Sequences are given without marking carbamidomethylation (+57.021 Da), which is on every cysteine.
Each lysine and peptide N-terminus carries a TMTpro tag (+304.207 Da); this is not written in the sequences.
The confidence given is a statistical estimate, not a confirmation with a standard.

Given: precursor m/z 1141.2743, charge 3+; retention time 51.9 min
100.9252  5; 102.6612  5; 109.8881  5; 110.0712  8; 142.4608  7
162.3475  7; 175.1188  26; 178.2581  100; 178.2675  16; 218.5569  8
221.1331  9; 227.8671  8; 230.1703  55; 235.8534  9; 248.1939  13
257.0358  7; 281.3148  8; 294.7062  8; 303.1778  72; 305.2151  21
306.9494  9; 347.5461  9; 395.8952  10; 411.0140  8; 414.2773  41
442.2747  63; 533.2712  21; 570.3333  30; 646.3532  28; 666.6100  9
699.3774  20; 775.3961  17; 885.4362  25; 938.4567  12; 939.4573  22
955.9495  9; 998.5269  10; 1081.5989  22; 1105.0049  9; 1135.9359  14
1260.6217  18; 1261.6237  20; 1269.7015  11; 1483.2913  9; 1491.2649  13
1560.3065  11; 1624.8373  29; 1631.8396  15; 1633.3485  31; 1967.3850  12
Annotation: 110.07 -> imm H | 175.12 -> y1 | 303.18 -> y2 | 305.22 -> tag ion | 414.28 -> a1 | 442.27 -> b1 | 533.27 -> y4 | 570.33 -> b2 | 646.35 -> y5 | 699.38 -> b3 | 775.40 -> y6 | 885.44 -> b5 | 938.46 -> y7 | 998.53 -> b6 | 1081.60 -> y12++ | 1260.62 -> b8 | 1261.62 -> b8 iso1 | 1560.31 -> b18++
Call: HQEGEIFDTEKEKYEITEQR
Probability: 99%
Explained intensity: 49%
Bonds covered: 12 of 19
Species: Mus musculus
Residues the ladder does not order: G4-E5, F7-D8, T9-K13, T17-E18

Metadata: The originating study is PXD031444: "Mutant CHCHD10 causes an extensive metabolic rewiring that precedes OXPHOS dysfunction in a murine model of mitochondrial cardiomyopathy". Origin (species): Mus musculus. Protein cleavage by trypsin. Acquired on Orbitrap Fusion Lumos with HCD.